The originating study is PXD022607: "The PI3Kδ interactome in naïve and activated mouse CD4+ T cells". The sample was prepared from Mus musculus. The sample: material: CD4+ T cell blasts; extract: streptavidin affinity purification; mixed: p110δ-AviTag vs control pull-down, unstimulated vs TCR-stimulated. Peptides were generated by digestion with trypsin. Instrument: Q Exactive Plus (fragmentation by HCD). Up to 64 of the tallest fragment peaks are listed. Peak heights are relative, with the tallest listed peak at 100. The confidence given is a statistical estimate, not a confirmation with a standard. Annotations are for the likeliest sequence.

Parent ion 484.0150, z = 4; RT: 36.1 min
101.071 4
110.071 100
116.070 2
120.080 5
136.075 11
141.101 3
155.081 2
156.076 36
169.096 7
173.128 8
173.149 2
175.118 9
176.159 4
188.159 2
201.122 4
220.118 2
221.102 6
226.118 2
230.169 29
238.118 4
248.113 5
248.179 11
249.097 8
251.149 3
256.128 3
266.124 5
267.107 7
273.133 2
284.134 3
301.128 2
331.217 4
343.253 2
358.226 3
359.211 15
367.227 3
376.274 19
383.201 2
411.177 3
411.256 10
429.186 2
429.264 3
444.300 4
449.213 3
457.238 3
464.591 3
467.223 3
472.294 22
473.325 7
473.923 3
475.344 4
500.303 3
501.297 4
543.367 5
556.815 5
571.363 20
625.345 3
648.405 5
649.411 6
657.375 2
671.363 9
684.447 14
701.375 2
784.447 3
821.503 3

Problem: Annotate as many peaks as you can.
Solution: Imm-Q at 101.071; Imm-H at 110.071; Imm-Y at 136.075; y1 at 156.076; internal SL-CO at 173.128; internal SL at 201.122; whole tag at 230.169; internal LH at 251.149; y2-H2O at 266.124; y2-NH3 at 267.107; internal HY-CO at 273.133; y2 at 284.134; internal HY at 301.128; a1 at 331.217; b1 at 359.211; y3 at 383.201; b5²⁺ at 411.256; internal HYQ at 429.186; a2 at 444.300; b2 at 472.294; a3 at 543.367; b7²⁺ at 556.815; b3 at 571.363; b8²⁺ at 625.345; b4 at 684.447; b5 at 821.503

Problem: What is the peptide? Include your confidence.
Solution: (+229.16)-ELVLHYQHTSLVQH
Match probability: 0.99
Other possibilities: none

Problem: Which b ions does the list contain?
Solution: b1, b2, b3, b4, b5, b7 and b8.